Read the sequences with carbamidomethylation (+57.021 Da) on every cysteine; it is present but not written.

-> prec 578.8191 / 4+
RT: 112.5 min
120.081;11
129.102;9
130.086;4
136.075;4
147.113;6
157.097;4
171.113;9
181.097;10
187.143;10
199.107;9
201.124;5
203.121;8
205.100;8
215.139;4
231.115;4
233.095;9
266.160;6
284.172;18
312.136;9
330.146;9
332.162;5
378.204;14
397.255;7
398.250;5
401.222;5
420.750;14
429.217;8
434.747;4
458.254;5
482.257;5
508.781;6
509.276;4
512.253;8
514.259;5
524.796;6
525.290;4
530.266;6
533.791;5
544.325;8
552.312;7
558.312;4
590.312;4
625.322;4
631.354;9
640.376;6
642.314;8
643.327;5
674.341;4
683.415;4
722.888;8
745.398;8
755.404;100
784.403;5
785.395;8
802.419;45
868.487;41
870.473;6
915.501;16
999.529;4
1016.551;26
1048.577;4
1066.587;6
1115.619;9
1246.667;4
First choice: LQRIEDLPTMVTLGNSFLHK
Est. probability: 0.99
Monoisotopic mass: 2311.2358 Da
Precursor mass error: +4.9 ppm
Explained intensity: 87%
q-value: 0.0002
Protein's organism: Homo sapiens
Assigned peaks: Imm-F = 120.081, y1-H2O = 129.102, y1-NH3 = 130.086, y1 = 147.113, LG internal = 171.113, PT-H2O internal = 181.097, TL-CO internal = 187.143, PT internal = 199.107, VT internal = 201.124, MV-CO internal = 203.121, TM-CO internal = 205.100, TL internal = 215.139, MV internal = 231.115, TM internal = 233.095, y2-H2O = 266.160, y2 = 284.172, PTM-H2O internal = 312.136, PTM internal = 330.146, TMV internal = 332.162, b6(2+) = 378.204, y3 = 397.255, b3 = 398.250, PTMV internal = 429.217, b7(2+) = 434.747, y8(2+) = 458.254, y13(3+) = 482.257, y9(2+) = 508.781, RIED internal = 514.259, b9-H2O(2+) = 524.796, b9-NH3(2+) = 525.290, PTMVT internal = 530.266, y4 = 544.325, y10(2+) = 558.312, b10-H2O(2+) = 590.312, y5 = 631.354, b5 = 640.376, y13(2+) = 722.888, y6 = 745.398, b6 = 755.404, y7-H2O = 784.403, y7-NH3 = 785.395, y7 = 802.419, b7 = 868.487, y8 = 915.501, y9-NH3 = 999.529, y9 = 1016.551, b9-H2O = 1048.577, b9 = 1066.587, y10 = 1115.619, y11 = 1246.667

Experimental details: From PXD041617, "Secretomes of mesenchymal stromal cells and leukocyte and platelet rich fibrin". In terms of species, the sample is from Homo sapiens. enzyme=trypsin. For these measurements the instrument was LTQ Orbitrap Elite and fragmentation was done by HCD.